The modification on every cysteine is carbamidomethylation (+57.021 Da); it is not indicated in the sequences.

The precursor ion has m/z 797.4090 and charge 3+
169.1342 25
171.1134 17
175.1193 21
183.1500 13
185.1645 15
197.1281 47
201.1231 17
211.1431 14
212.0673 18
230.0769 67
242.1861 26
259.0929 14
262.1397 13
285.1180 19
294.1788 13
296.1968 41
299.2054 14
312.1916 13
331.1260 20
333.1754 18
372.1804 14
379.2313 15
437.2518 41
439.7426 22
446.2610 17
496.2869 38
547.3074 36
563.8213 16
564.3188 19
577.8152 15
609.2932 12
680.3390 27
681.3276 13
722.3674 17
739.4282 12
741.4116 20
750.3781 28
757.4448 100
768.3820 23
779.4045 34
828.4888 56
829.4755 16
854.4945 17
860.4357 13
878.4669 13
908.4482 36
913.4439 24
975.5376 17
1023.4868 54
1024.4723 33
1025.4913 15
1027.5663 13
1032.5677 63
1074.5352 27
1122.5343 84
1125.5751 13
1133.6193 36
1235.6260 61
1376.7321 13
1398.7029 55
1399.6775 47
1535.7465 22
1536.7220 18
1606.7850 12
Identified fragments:
y1 175.1193
y3 437.2518
y5 680.3390
y6 779.4045
y7 908.4482
y8 1023.4868
y9 1122.5343
y10 1235.6260
y11 1398.7029
y12 1535.7465
y12++ 768.3820
y13 1606.7850
y14++ 860.4357
y18++ 1074.5352
b2 242.1861
b3 299.2054
b8 854.4945
b9++ 496.2869
b10++ 577.8152
b13++ 741.4116
Possible identities:
#1 LKGIEELAHYIVDEVQDVYR via the M+1 peak	high, 90%
Mods: none | Elemental formula: C108H169N27O34 | Intensity explained: 37% | Species: Cupriavidus metallidurans

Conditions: The sample under study is from Cupriavidus metallidurans CH34. Sample conditions: medium: Tris-buffered mineral salt medium with sodium gluconate. The proteins were cleaved with trypsin. Fragmentation: HCD; instrument: Orbitrap Exploris 480.